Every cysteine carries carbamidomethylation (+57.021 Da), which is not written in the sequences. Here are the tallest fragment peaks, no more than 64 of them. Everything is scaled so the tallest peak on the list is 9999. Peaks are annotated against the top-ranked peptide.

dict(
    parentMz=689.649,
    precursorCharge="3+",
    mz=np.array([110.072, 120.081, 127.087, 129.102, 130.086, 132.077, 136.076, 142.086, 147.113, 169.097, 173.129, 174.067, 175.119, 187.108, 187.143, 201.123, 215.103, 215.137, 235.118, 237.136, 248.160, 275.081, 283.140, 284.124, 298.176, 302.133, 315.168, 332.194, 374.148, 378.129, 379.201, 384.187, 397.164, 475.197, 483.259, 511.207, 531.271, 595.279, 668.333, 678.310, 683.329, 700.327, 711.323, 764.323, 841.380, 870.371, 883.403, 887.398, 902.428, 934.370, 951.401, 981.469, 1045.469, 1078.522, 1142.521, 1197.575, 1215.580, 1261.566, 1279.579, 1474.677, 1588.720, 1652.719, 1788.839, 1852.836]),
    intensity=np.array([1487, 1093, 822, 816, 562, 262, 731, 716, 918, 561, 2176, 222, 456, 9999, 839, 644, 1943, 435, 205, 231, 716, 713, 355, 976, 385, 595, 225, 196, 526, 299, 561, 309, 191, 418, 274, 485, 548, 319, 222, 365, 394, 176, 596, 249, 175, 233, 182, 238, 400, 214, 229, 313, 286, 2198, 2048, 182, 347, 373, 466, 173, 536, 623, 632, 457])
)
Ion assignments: a2 at 187.108; y10-CH4SO at 1078.522; SI-CO internal at 173.129; y10 at 1142.521; b2 at 215.103; H immonium at 110.072; F immonium at 120.081; b3-H2O at 284.124; y1 at 147.113; y1-H2O at 129.102; y2 at 248.160; NC internal at 275.081; SI internal at 201.123; y16-CH4SO at 1788.839; y14 at 1652.719; b3 at 302.133; y1-NH3 at 130.086; y3 at 379.201; y14-CH4SO at 1588.720; NCV internal at 374.148; NCVH internal at 511.207; y11 at 1279.579; y16 at 1852.836; SINC internal at 475.197; y11-H2O at 1261.566; y6-CH4SO at 678.310; y11-CH4SO at 1215.580; y5 at 595.279; y9-CH4SO at 981.469; y9 at 1045.469; VH internal at 237.136; SIN internal at 315.168; HP internal at 235.118; CVH internal at 397.164; y15^2 at 883.403; y7 at 841.380; y13-CH4SO at 1474.677
Assignment: DVSINCVHPGFVM[Oxidation]TDMTK 0.99
Modified residues: oxidation on M13
Molecular formula: C87H139N23O29S3
Calculated mass: 2065.9271 Da

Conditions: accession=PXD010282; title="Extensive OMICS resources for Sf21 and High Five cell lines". Species listed for the study: Spodoptera frugiperda and Trichoplusia ni. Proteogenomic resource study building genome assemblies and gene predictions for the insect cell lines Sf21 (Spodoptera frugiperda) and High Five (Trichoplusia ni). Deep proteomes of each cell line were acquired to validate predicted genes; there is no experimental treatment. Recorded for this sample: strain: Sf21; material: cells; extract: tryptic peptides, high pH reversed-phase prefractionated; method: MaxQuant Andromeda peak list, HCD FTMS. The protease used was trypsin. Charge deconvolution was applied to those fragments whose charge was readable.